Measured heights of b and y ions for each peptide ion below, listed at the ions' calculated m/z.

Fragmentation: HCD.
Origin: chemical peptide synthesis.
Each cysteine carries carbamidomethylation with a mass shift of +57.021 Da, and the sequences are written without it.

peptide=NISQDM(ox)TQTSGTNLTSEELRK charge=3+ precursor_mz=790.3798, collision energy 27
147.113 : 0.02 [y1]
228.134 : 1.00 [b2]
303.214 : 0.04 [y2]
315.166 : 0.18 [b3]
381.211 : 0.02 [y6(2+)]
416.298 : 0.08 [y3]
431.735 : 0.06 [y7(2+)]
443.225 : 0.04 [b4]
545.341 : 0.05 [y4]
558.252 : 0.04 [b5]
595.822 : 0.05 [y10(2+)]
624.333 : 0.03 [y11(2+)]
667.849 : 0.08 [y12(2+)]
674.383 : 0.04 [y5]
705.287 : 0.03 [b6]
718.373 : 0.15 [y13(2+)]
761.415 : 0.20 [y6]
782.402 : 0.15 [y14(2+)]
832.926 : 0.11 [y15(2+)]
862.463 : 0.26 [y7]
906.444 : 0.04 [y16(2+)]
963.957 : 0.14 [y17(2+)]
975.547 : 0.03 [y8]
1071.503 : 0.18 [y19(2+)]
1089.590 : 0.04 [y9]
1247.659 : 0.06 [y11]
1334.691 : 0.06 [y12]
1435.739 : 0.03 [y13]

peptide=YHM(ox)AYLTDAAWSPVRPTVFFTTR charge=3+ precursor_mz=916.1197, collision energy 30
175.119 : 0.16 [y1]
301.130 : 1.00 [b2]
448.165 : 0.25 [b3]
519.202 : 0.17 [b4]
671.351 : 0.09 [y5]
682.265 : 0.08 [b5]
704.391 : 0.10 [y12(2+)]
770.420 : 0.06 [y6]
795.349 : 0.15 [b6]
797.430 : 0.14 [y13(2+)]
832.949 : 0.08 [y14(2+)]
868.468 : 0.46 [y15(2+)]
925.981 : 0.10 [y16(2+)]
976.505 : 0.28 [y17(2+)]
1033.047 : 0.44 [y18(2+)]
1114.579 : 0.45 [y19(2+)]
1150.097 : 0.80 [y20(2+)]
1223.615 : 0.77 [y21(2+)]

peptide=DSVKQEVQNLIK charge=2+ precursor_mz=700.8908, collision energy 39
147.113 : 1.00 [y1]
203.066 : 0.20 [b2]
260.197 : 0.77 [y2]
373.281 : 0.33 [y3]
393.703 : 0.04 [b7(2+)]
430.230 : 0.03 [b4]
487.324 : 0.11 [y4]
514.754 : 0.03 [b9(2+)]
550.327 : 0.11 [y9(2+)]
558.288 : 0.10 [b5]
615.382 : 0.10 [y5]
687.331 : 0.22 [b6]
714.451 : 0.11 [y6]
786.399 : 0.19 [b7]
843.493 : 0.15 [y7]
914.458 : 0.07 [b8]
971.552 : 0.14 [y8]
1028.501 : 0.07 [b9]
1099.647 : 0.08 [y9]

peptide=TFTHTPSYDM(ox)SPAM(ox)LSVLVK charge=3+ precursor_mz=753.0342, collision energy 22
147.113 : 0.20 [y1]
246.181 : 0.09 [y2]
350.171 : 0.05 [b3]
359.265 : 0.11 [y3]
458.334 : 0.06 [y4]
487.291 : 1.00 [y9(2+)]
525.730 : 0.19 [b9(2+)]
530.807 : 0.26 [y10(2+)]
545.366 : 0.07 [y5]
588.278 : 0.13 [b5]
599.248 : 0.38 [b10(2+)]
604.325 : 0.14 [y11(2+)]
642.764 : 0.18 [b11(2+)]
658.450 : 0.11 [y6]
661.838 : 0.14 [y12(2+)]
805.485 : 0.11 [y7]
935.426 : 0.11 [b8]
973.575 : 0.69 [y9]
1006.461 : 0.09 [b18(2+)]
1050.453 : 0.17 [b9]
1060.607 : 0.19 [y10]
1284.520 : 0.23 [b11]

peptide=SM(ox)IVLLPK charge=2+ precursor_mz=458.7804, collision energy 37
147.113 : 0.53 [y1]
235.075 : 0.38 [b2]
244.166 : 1.00 [y2]
357.250 : 0.19 [y3]
470.334 : 0.09 [y4]
569.402 : 0.13 [y5]
682.486 : 0.10 [y6]